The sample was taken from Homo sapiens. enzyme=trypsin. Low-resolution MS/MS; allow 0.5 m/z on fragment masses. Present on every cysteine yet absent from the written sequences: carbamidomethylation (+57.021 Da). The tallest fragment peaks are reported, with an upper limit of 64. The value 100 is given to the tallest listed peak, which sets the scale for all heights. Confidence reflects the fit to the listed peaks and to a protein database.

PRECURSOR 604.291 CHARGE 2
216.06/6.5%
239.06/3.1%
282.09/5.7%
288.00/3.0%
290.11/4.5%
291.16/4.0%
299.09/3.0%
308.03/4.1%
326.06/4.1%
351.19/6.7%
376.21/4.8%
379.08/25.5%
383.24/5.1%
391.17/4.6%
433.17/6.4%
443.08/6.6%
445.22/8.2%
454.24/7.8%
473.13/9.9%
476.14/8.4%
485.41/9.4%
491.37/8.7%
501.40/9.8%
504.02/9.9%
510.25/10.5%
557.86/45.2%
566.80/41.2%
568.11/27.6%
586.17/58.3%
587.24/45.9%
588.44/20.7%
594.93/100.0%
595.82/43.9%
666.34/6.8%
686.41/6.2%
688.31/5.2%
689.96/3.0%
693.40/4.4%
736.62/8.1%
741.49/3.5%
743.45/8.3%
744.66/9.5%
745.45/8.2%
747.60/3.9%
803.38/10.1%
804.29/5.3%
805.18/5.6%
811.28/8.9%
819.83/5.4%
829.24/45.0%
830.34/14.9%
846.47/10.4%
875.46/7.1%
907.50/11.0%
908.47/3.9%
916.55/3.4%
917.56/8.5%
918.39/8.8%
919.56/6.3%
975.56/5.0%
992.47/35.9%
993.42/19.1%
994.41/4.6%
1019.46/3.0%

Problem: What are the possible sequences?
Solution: SKYPW[Trp->Kynurenin]HDTLG
Certainty: 0.90
Runners-up: none close

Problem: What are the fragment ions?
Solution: 216.06 = b(2), 290.11 = y(3), 351.19 = a(3), 379.08 = b(3), 476.14 = b(4), 510.25 = b(8) 2+, 566.80 = b(9) 2+, 594.93 = parent-H2O 2+, 666.34 = b(5), 803.38 = b(6), 804.29 = b(6) M+1, 811.28 = y(7)-H2O, 829.24 = y(7), 830.34 = y(7) M+1, 918.39 = b(7), 919.56 = b(7) M+1, 992.47 = y(8), 993.42 = y(8) M+1, 1019.46 = b(8)

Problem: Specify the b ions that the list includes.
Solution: b2, b3, b4, b5, b6, b7, b8 and b9.

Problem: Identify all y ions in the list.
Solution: y3, y7 and y8.

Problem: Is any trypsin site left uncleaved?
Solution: Yes, 1; the enzyme did not cut after K2.